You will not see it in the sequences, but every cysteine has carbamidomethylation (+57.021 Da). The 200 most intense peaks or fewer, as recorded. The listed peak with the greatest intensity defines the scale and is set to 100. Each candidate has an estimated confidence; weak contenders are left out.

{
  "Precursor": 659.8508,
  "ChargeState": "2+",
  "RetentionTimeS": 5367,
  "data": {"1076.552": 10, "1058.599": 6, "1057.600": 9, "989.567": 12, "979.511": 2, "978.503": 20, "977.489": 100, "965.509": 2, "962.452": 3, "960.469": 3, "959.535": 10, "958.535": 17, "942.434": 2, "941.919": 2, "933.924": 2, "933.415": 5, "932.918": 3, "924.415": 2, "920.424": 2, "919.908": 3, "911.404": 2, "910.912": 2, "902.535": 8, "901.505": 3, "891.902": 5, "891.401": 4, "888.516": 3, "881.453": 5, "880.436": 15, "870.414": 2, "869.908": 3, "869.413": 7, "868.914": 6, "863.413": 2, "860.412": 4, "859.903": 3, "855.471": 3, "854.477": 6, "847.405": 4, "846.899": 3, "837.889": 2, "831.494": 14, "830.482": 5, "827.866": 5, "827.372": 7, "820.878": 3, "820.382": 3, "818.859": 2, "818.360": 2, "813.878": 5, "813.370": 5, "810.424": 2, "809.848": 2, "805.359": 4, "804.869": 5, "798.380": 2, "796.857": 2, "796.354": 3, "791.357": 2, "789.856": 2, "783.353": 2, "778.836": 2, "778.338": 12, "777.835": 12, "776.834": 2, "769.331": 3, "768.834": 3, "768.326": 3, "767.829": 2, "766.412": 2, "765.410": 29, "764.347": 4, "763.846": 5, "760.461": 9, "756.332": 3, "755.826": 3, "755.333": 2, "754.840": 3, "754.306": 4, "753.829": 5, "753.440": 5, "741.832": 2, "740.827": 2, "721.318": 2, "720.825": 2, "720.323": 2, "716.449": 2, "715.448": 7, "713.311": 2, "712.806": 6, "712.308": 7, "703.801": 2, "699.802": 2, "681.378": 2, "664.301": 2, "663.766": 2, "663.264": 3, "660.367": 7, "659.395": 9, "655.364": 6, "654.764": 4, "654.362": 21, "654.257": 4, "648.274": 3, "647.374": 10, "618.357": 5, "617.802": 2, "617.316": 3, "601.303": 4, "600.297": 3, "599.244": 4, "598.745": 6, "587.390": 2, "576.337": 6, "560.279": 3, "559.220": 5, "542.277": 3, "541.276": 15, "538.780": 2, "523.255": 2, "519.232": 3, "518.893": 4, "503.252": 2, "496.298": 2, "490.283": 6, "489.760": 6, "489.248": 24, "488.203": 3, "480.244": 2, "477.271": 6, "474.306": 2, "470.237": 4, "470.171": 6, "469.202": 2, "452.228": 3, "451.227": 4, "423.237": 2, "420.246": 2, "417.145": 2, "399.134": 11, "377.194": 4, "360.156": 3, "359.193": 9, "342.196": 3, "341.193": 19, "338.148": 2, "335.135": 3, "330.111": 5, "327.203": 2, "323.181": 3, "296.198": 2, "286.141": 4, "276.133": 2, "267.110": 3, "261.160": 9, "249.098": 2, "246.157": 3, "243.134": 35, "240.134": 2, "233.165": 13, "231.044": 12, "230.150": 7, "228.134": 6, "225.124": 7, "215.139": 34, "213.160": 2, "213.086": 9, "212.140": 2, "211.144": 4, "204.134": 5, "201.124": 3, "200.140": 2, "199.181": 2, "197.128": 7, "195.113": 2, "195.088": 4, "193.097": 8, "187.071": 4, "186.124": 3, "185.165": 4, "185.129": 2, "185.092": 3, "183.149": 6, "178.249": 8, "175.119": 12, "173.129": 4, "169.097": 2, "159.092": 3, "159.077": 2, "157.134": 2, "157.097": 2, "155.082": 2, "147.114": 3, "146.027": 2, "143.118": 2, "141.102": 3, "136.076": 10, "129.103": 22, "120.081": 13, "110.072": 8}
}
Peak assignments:
977.489,y8
243.134,b2
215.139,a2
765.410,y6
489.248,y8^2+
880.436,y7
120.081,imm(F)
175.119,y1
1076.552,y9
225.124,b2-18
490.283,y4
377.194,y3
601.303,int. PDFQL
246.157,y2
360.156,int. PDF
960.469,y8-17
480.244,y8-18^2+
863.413,y7-17
538.780,y9^2+
766.412,y6 isotope
Possible identities:
- ELVPDFQLMAR | 90%
Calculated mass: 1317.6751 Da
Matched intensity: 27%
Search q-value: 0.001
Order not shown by the fragments: E1-L2, F6-Q7
Likely interfering peptide: FLVGADGALSLVR (2+, m/z 659.38): b2 261.160, y4 474.306, y5 587.390, y7 715.448, y10 958.535, y11 1057.600

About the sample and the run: The analysed material came from Moorella thermoacetica ATCC 39073. enzyme=trypsin. Mass spectrometer: Orbitrap Fusion Lumos. Fragmentation method: HCD.